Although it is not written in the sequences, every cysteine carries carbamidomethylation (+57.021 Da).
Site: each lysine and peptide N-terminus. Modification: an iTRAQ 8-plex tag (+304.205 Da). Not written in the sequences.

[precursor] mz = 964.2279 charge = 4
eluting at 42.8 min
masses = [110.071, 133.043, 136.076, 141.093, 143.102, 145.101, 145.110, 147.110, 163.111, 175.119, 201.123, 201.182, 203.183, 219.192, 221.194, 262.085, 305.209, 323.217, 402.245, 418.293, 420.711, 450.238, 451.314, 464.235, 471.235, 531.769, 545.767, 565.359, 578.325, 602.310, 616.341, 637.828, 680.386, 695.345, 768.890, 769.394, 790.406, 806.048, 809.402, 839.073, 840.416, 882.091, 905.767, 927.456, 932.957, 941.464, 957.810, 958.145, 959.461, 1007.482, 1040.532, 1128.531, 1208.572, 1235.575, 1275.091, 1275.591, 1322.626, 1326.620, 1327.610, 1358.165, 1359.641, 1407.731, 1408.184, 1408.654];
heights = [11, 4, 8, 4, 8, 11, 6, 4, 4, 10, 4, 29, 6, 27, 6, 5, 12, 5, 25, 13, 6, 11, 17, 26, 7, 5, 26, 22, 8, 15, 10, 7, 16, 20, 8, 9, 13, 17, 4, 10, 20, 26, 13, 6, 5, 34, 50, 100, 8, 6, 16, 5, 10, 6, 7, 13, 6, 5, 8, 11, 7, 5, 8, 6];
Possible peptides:
  ICPDHYIADVECRPVGGGDVEAVVTCDNK: almost certain, 99%
Theoretical neutral mass: 3852.8695 Da; Precursor error: +3.4 ppm; Bonds covered: 19 of 28; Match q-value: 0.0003; Measured neutral mass: 3852.882 Da
Annotated peaks: imm. H 110.071, imm. C(cam) 133.043, imm. Y 136.076, int(VT) 201.123, int(TC) 262.085, tag ion 305.209, b1 418.293, y4++ 420.711, y1 451.314, b5++ 464.235, y5++ 471.235, b6++ 545.767, y2 565.359, b2 578.325, b7++ 602.310, b8++ 637.828, y3 680.386, b9++ 695.345, b4 790.406, b19+++ 806.048, b11++ 809.402, b20+++ 839.073, y4 840.416, b21+++ 882.091, b22+++ 905.767, b5 927.456, y5 941.464, b14-NH3++ 1007.482, y6 1040.532, b19++ 1208.572, b21++ 1322.626

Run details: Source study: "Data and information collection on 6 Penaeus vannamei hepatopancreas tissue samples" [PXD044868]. The sample was obtained from Penaeus vannamei. Experimental condition: material: hepatopancreas; treatment: white spot syndrome virus infection; time: 12 h post infection. Digestion protease: trypsin. Run on Q Exactive HF.